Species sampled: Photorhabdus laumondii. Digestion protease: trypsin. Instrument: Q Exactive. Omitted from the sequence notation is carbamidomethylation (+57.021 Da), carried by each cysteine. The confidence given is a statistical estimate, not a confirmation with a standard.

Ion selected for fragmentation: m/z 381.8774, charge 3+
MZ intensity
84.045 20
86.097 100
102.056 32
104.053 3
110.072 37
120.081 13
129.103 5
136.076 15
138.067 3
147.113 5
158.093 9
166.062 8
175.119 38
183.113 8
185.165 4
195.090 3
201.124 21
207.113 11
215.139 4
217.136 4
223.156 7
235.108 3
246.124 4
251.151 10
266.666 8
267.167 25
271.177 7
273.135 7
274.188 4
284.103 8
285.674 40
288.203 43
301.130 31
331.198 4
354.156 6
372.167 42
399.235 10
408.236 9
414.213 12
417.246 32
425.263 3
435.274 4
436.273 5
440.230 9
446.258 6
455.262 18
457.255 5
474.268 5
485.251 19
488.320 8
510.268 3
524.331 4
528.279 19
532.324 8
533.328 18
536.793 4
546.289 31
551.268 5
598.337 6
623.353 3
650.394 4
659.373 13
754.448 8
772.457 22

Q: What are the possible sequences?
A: AYHLLEELR [secure]

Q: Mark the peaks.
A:
84.045	imm. E-H2O
86.097	imm. L/I
102.056	imm. E
110.072	imm. H
136.076	imm. Y
158.093	y1-NH3
175.119	y1
207.113	a2
223.156	internal HL-CO
235.108	b2
251.151	internal HL
271.177	y2-NH3
273.135	internal YH-CO
288.203	y2
301.130	internal YH
354.156	b3-H2O
372.167	b3
399.235	y3-H2O
414.213	internal YHL
417.246	y3
446.258	y7-H2O²⁺
455.262	y7²⁺
457.255	a4
485.251	b4
528.279	y4-H2O
536.793	y8²⁺
546.289	y4
598.337	b5
659.373	y5
754.448	y6-H2O
772.457	y6

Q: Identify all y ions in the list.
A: y1, y2, y3, y4, y5, y6, y7 and y8.

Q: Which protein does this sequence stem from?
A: Cytochrome ubiquinol oxidase subunit I (cydA, A0A6L9JN23), residues 324 to 332.